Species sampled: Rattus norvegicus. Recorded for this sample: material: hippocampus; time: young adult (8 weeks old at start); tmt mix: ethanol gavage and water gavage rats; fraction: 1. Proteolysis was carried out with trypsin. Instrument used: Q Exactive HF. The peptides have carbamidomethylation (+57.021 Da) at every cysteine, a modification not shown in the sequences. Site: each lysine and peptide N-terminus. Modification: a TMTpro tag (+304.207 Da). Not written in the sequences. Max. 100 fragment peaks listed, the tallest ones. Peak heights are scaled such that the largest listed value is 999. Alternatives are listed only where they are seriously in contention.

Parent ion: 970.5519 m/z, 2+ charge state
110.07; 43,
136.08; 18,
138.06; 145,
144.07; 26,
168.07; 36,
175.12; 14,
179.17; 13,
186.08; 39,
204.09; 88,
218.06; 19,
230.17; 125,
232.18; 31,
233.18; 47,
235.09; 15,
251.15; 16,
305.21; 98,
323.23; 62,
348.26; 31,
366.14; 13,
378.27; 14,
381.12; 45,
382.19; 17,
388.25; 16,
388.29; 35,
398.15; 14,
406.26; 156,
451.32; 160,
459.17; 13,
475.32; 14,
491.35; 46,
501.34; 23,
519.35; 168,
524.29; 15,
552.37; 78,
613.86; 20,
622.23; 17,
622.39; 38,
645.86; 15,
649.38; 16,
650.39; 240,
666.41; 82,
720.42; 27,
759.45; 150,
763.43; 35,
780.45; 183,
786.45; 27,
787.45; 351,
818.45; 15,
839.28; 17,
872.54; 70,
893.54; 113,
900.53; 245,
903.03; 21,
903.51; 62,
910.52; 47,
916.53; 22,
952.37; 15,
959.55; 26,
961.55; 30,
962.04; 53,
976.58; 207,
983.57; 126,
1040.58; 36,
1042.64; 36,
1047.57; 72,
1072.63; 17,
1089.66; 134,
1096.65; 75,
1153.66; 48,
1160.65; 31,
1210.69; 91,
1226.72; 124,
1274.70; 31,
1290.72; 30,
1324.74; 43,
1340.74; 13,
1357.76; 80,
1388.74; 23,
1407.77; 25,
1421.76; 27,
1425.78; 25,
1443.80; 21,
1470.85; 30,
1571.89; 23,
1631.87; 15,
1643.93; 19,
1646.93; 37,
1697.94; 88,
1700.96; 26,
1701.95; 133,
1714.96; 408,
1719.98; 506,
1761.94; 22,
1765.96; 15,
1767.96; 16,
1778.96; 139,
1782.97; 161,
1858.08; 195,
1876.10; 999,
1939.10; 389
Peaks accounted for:
110.07	imm. H
305.21	cleaved tag
378.27	a1
382.19	int. IMH
406.26	b1
451.32	y1
491.35	a2
501.34	b2-H2O
519.35	b2
524.29	b6++
552.37	y2
613.86	y8-CH4SO++
622.39	a3
645.86	y8++
649.38	y3-NH3
650.39	b3
666.41	y3
759.45	a4
763.43	y4-NH3
780.45	y4
787.45	b4
872.54	a5
893.54	y5
900.53	b5
961.55	precursor-H2O++
962.04	precursor-NH3++
976.58	y6-CH4SO
983.57	b6-CH4SO
1040.58	y6
1047.57	b6
1089.66	y7-CH4SO
1096.65	b7-CH4SO
1153.66	y7
1160.65	b7
1210.69	b8-CH4SO
1226.72	y8-CH4SO
1274.70	b8
1290.72	y8
1324.74	b9-CH4SO
1357.76	y9-CH4SO
1388.74	b9
1421.76	y9
1425.78	b10-CH4SO
1470.85	y10-CH4SO
Top hit: TIMHLM(ox)INNTK (prob. 99%)
Mods: oxidation on M6
Monoisotopic mass: 1939.0880 Da
Precursor error: +0.6 ppm
Share of listed intensity explained: 45%
Cleavages seen: 10 of 10
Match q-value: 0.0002
Neutral mass: 1939.089 Da
Order taken from the database: none